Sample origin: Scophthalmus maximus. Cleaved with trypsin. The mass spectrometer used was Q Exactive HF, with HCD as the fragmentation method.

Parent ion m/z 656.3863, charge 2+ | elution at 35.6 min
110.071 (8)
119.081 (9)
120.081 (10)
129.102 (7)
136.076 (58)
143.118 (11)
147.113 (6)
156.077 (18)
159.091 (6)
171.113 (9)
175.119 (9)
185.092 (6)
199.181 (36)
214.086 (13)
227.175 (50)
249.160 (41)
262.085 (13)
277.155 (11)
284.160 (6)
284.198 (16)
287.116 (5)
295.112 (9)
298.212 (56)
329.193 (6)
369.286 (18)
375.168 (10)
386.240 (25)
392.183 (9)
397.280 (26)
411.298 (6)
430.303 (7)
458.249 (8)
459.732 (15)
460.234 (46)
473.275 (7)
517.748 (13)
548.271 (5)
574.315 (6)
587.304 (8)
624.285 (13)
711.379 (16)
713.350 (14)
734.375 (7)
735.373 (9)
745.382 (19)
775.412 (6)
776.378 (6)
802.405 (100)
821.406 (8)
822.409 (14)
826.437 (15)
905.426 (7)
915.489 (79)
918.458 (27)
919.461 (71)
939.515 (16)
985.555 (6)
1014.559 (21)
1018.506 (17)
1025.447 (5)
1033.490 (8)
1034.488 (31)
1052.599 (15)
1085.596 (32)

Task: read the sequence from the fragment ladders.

Charge 2+ and m/z 656.3863 put the neutral mass of the precursor at 1310.758 Da.

y ions: C-terminus first, starting mass water plus a proton (19.018):
y1 147.113: +128.095 = K
y ion 386.240: +239.127 = residues left unassigned
y ion 473.275: +87.035 = S
y ion 574.315: +101.040 = T
y ion 745.382: +171.067 = a gap (could be G + N, in either order)
y ion 802.405: +57.023 = G
y ion 915.489: +113.084 = L/I
y ion 1014.559: +99.070 = V
y ion 1085.596: +71.037 = A
Gap between the last y ion and the whole peptide (MH+): 226.17 = maybe L/I + L/I

The b ladder begins at 1.007 (a proton) and is read from the N-terminus:
b2 227.175: +226.168 = maybe L/I + L/I
b3 298.212: +71.037 = A
b4 397.280: +99.068 = V

These singly charged ions give only part of the sequence: <gap 226.168>AVLG<gap 171.067>TS<gap 239.127>K. Each L may be isoleucine.

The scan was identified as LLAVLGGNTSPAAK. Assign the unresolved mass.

226.168 Da is LL, whose residues add up to 226.168.
171.067 Da is GN, whose residues add up to 171.064.
239.127 Da is PAA, whose residues add up to 239.127.
Total: 1310.756 Da calculated, 1310.758 Da from the precursor.

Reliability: firm
Peak annotations: 129.102 y1-18, 147.113 y1, 199.181 a2, 227.175 b2, 284.198 int. LAV, 298.212 b3, 369.286 a4, 386.240 y4, 397.280 b4, 458.249 y10^2, 473.275 y5, 574.315 y6, 745.382 y8, 802.405 y9, 915.489 y10, 1014.559 y11, 1085.596 y12